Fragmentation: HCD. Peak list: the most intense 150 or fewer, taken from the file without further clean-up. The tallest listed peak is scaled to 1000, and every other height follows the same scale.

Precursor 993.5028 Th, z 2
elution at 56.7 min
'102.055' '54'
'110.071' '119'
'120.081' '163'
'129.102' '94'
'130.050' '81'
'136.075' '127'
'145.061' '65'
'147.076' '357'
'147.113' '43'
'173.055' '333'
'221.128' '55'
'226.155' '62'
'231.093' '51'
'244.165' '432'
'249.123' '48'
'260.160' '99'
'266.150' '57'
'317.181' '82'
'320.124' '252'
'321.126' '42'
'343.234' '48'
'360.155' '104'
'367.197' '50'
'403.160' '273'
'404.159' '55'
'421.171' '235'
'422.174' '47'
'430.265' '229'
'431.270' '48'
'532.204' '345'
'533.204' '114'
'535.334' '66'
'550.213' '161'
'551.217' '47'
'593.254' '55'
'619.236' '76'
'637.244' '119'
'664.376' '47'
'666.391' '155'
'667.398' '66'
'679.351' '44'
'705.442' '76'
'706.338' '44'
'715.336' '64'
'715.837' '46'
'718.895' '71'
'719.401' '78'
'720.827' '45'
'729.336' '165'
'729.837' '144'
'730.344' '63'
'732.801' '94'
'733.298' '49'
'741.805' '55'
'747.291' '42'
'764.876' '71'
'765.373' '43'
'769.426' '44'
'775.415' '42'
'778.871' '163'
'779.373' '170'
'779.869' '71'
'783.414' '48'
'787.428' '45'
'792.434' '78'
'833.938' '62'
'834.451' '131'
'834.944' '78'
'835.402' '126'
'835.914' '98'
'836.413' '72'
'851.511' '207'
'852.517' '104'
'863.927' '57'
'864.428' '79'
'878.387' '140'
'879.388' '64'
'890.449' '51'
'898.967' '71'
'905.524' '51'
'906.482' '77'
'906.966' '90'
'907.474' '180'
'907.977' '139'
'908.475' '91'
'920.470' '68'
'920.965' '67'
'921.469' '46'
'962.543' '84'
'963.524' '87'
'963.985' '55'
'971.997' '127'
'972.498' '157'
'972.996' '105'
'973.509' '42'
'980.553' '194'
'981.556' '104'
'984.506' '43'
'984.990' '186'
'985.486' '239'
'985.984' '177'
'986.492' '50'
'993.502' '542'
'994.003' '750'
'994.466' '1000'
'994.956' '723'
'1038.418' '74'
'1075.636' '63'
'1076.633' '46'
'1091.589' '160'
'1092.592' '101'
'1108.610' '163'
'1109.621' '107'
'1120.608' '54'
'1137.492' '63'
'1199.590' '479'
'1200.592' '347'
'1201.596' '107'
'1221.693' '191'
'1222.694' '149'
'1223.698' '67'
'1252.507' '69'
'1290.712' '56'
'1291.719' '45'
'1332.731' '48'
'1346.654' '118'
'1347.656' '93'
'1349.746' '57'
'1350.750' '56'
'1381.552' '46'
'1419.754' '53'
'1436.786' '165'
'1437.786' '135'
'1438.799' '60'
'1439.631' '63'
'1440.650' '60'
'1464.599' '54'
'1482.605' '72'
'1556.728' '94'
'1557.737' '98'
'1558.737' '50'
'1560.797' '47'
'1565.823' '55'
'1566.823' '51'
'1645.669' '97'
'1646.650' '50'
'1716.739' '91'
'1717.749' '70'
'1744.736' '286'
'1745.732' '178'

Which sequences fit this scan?
[Carbamyl]-EFTESQLQEGKHVIGLQ
Confidence: 99%

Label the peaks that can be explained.
- 994.003: prec^2+i
- 993.502: prec^2
- 147.076: y1
- 532.204: b4-H2O
- 173.055: b1
- 403.160: b3-H2O
- 320.124: b2
- 985.486: prec-NH3^2+i
- 421.171: b3
- 430.265: y4
- 851.511: y8
- 980.553: y9
- 1221.693: y11
- 984.990: prec-NH3^2
- 907.474: y16^2
- 985.984: prec-NH3^2+2i
- 779.373: b13^2+i
- 729.336: b12^2
- 1436.786: y13
- 778.871: b13^2
- 1108.610: y10
- 120.081: imm(F)
- 550.213: b4
- 1091.589: y10-NH3
- 666.391: y6
- 1222.694: y11+i
- 729.837: b12^2+i
- 878.387: b7
- 907.977: y16^2+i
- 1437.786: y13+i
- 110.071: imm(H)
- 637.244: b5
- 533.204: b4-H2O+i
- 1109.621: y10+i
- 981.556: y9+i
- 852.517: y8+i
- 1092.592: y10-NH3+i
- 260.160: y2
- 1557.737: b13+i
- 1556.728: b13
- 908.475: y16^2+2i
- 963.524: y9-NH3
- 962.543: y9-H2O
- 317.181: y3
- 130.050: y1-NH3
- 864.428: b15^2+i
- 719.401: y13^2+i
- 619.236: b5-H2O
- 779.869: b13^2+2i
- 718.895: y13^2
- 898.967: y16-NH3^2
- 920.470: b16^2
- 920.965: b16^2+i
- 1223.698: y11+2i
- 667.398: y6+i
- 145.061: a1
- 879.388: b7+i
- 730.344: b12^2+2i
- 833.938: y15^2
- 1438.799: y13+2i
- 1349.746: y12
- 863.927: b15^2
- 1350.750: y12+i
- 1565.823: y14
- 221.128: internal FT-CO
- 102.055: imm(E)
- 1419.754: y13-NH3
- 1566.823: y14+i
- 986.492: prec-NH3^2+3i
- 1558.737: b13+2i
- 249.123: internal FT
- 1332.731: y12-NH3
- 783.414: y14^2
- 431.270: y4+i
- 422.174: b3+i
- 551.217: b4+i
- 921.469: b16^2+2i
- 720.827: b12-NH3^2
- 747.291: b6-H2O
- 321.126: b2+i

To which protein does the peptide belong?
Transgelin (TAGLN, Q01995), residues 162 to 178.

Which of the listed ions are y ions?
y1, y2, y3, y4, y6, y8, y9, y10, y11, y12, y13, y14, y15 and y16.